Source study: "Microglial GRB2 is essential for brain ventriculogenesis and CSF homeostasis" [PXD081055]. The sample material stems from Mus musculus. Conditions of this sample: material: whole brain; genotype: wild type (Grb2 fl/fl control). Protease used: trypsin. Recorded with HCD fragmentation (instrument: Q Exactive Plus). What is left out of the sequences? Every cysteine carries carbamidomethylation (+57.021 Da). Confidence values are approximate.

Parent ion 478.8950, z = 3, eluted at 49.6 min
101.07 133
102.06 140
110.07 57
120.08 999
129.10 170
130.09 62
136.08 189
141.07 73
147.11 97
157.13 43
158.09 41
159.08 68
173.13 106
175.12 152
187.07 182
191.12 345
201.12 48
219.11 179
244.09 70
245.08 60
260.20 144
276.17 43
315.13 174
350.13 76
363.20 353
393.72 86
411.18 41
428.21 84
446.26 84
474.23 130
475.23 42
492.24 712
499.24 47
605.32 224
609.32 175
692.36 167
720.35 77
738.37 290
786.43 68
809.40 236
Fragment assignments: imm(Q) 101.07 | imm(E) 102.06 | y1-NH3 158.09 | a2 159.08 | y1 175.12 | b2 187.07 | y2 276.17 | b3 315.13 | y3 363.20 | b4-NH3 411.18 | b4 428.21 | y4-H2O 474.23 | y4 492.24 | b5 499.24 | y5 605.32 | y6 692.36
Likeliest peptide: ADQLADESLESTR
Conf.: 0.99
Could also be: none in contention
PTMs: none
Formula: C57H95N17O26
Theoretical neutral mass: 1433.6634 Da
Error: -0.2 ppm
Intensity explained: 42%
Bond coverage: 10 of 12
Protein match: Synaptosomal-associated protein 25 (Snap25, P60879)
Organism: Mus musculus
Neutral mass: 1433.663 Da